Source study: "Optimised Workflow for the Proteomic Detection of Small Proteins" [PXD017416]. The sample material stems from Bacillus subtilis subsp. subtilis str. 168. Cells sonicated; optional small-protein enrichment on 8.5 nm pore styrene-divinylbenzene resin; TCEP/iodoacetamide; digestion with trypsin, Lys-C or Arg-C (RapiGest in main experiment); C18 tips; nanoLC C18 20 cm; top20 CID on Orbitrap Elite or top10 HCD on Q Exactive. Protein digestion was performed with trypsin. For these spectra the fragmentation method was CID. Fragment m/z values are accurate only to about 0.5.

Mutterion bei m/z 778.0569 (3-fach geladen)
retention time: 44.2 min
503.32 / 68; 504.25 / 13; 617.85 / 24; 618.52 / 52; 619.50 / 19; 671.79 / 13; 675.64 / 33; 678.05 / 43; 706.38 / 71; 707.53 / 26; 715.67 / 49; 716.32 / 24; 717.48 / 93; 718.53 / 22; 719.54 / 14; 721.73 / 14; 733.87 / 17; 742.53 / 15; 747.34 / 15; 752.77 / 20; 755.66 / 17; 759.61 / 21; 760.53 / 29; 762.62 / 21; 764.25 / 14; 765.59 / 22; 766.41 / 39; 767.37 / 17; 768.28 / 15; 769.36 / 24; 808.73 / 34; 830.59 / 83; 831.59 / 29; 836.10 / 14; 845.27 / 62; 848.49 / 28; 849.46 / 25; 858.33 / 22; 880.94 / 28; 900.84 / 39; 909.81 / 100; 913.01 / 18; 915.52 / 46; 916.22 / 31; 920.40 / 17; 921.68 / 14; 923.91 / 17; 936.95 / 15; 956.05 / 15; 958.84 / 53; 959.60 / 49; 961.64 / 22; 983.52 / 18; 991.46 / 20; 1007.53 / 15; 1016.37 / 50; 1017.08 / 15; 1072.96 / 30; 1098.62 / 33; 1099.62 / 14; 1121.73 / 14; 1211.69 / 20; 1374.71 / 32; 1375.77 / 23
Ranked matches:
  STINVEHSDDLYKIVDTLNR (0.99)
Mods: none
Molecular formula: C100H162N28O36
Theoretical neutral mass: 2331.1707 Da
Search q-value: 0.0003
Organism: Bacillus subtilis
Peptide ends: one end was not made by the enzyme
Residues whose order the peaks leave open: S1-T2, N4-V5, H7-D9, T17-R20
Ion assignments: 503.32 y4, 504.25 y4 13C, 617.85 y10²⁺, 618.52 y5, 619.50 y5 13C, 675.64 y11²⁺, 678.05 y17³⁺, 715.67 y18³⁺, 717.48 y6, 718.53 y6 13C, 808.73 b14²⁺, 830.59 y7, 831.59 y7 13C, 845.27 y14²⁺, 858.33 b15²⁺, 909.81 y15²⁺, 915.52 b16²⁺, 958.84 y8, 983.52 b9, 1016.37 y17²⁺, 1072.96 y18²⁺, 1098.62 b10, 1099.62 b10 13C, 1121.73 y9, 1211.69 b11, 1374.71 b12, 1375.77 b12 13C